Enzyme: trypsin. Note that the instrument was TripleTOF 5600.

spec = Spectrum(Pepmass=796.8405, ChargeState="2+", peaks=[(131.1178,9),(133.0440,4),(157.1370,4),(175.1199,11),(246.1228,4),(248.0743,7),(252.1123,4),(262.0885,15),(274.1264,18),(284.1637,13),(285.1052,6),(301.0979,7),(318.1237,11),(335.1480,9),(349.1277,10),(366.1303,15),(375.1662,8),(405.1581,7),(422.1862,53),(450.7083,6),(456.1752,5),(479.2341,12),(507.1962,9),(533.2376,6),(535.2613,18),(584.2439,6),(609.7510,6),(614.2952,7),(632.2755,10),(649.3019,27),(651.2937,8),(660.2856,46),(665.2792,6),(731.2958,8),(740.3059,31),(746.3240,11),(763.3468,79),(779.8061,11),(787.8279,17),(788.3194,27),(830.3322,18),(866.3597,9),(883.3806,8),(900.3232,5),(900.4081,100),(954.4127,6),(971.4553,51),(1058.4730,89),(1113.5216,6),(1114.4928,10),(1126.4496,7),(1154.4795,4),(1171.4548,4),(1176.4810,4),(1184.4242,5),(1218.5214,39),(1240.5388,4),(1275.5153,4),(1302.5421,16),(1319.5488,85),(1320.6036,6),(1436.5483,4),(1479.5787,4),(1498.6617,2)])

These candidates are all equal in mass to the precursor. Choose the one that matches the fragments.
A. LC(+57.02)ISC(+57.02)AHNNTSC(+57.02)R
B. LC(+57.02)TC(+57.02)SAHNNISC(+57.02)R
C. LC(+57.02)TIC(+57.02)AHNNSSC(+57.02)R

B = LC(+57.02)TC(+57.02)SAHNNISC(+57.02)R.

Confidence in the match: 99%
Matched peaks: y1 at 175.12, y2 at 335.15, y3 at 422.19, y4 at 535.26, y5 at 649.30, y6 at 763.35, y7 at 900.41, y7 2+ at 450.71, y8 at 971.46, y9 at 1058.47, y10 at 1218.52, y10 2+ at 609.75, y11 at 1319.55, y11 2+ at 660.29, y12 at 1479.58, y12 2+ at 740.31, b2 at 274.13, b3 at 375.17, b7 at 830.33, y2-NH3 at 318.12, y3-NH3 at 405.16, y5-NH3 at 632.28, y6-NH3 at 746.32, y7-NH3 at 883.38, y8-NH3 at 954.41, y11-NH3 at 1302.54, y12-H2O 2+ at 731.30, b10-NH3 at 1154.48, b11-H2O at 1240.54, a2 at 246.12, precursor-H2O 2+ at 787.83, precursor-NH3 2+ at 788.32, internal-HNNI at 479.23, immonium C(cam) at 133.04